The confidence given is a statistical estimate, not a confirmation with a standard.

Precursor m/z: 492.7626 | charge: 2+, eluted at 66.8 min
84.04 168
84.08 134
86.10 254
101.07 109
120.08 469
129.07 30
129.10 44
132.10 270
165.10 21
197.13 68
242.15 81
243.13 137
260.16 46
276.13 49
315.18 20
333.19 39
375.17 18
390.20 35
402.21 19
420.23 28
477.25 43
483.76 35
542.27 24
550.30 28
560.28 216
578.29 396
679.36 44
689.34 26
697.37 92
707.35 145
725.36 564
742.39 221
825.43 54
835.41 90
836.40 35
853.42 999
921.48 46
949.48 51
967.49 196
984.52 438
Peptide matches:
1) KGFSGTFQL	99%
Modifications: none
Theoretical neutral mass: 983.5076 Da
Error: +3.1 ppm
Explained intensity: 86%
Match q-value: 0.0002
Source protein: Heterochromatin protein 1-binding protein 3 (HP1BP3, Q5SSJ5)
Residues: 403-411
Species: Homo sapiens
Order not fixed by the main ion series: K1-F3
Matched peaks:
* 853.42 = b8
* 725.36 = b7
* 120.08 = F immonium
* 984.52 = prec
* 578.29 = b6
* 132.10 = y1
* 86.10 = L/I immonium
* 560.28 = b6-H2O
* 84.04 = Q-NH3 immonium
* 707.35 = b7-H2O
* 243.13 = y2-NH3
* 84.08 = K-NH3 immonium
* 101.07 = Q immonium
* 697.37 = a7
* 835.41 = b8-H2O
* 242.15 = y2-H2O
* 825.43 = a8
* 276.13 = int FQ
* 260.16 = y2
* 477.25 = b5
* 333.19 = b3
* 390.20 = y3-NH3
* 483.76 = prec-H2O++
* 836.40 = b8-NH3
* 420.23 = b4
* 550.30 = a6
* 315.18 = b3-H2O
* 402.21 = b4-H2O

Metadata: Species: Homo sapiens. Conditions of this sample: run type: fraction series; strain: SK-N-MC expressing HLA-A*02:01; material: cells; health: Ewing sarcoma; treatment: untreated; extract: HLA class I peptides (bb7.2 immunoprecipitation); fraction: 4. There was no protease digestion in this experiment. The experiment used Orbitrap Fusion as its mass spectrometer.